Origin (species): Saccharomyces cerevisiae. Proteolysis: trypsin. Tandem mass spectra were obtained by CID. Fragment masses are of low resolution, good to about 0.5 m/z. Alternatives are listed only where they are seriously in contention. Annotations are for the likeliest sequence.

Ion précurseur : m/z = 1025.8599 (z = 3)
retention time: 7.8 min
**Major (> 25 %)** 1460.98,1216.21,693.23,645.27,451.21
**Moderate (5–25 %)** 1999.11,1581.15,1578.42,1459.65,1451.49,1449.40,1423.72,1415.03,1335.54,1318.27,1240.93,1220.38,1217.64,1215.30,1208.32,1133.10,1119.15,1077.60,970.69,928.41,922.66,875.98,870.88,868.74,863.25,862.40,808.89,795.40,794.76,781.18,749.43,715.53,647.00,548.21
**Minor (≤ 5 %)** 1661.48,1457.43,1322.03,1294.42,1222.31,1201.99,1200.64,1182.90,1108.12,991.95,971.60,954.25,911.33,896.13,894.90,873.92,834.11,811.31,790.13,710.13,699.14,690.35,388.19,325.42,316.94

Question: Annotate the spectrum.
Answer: 451.21 is y1 +K(itraq8), 548.21 is y2 +P, 645.27 is y3 +P, 1077.60 is y4 +K(itraq8), 749.43 is y8++, 870.88 is y10++ +NE, 928.41 is y11++ +D, 1200.64 is y16++, 1322.03 is y18++ +EN, 1220.38 is b8, 1335.54 is b9 +D, 1449.40 is b10 +N, 1578.42 is b11 +E, 868.74 is b13++ +TG, 1216.21 is b16++ +VYK(itraq8), 794.76 is y16-H2O+++, 1661.48 is b12-H2O, 875.98 is y18-H2O+++ or y18-NH3+++

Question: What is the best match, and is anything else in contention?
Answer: (itraq8)-QENGEENDDNETGVYK(itraq8)PPK(itraq8)
Conf.: secure

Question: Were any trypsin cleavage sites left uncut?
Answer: Missed sites: 0.

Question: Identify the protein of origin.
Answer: U3 small nucleolar ribonucleoprotein protein LCP5 (LCP5, P40079), residues 194 to 212.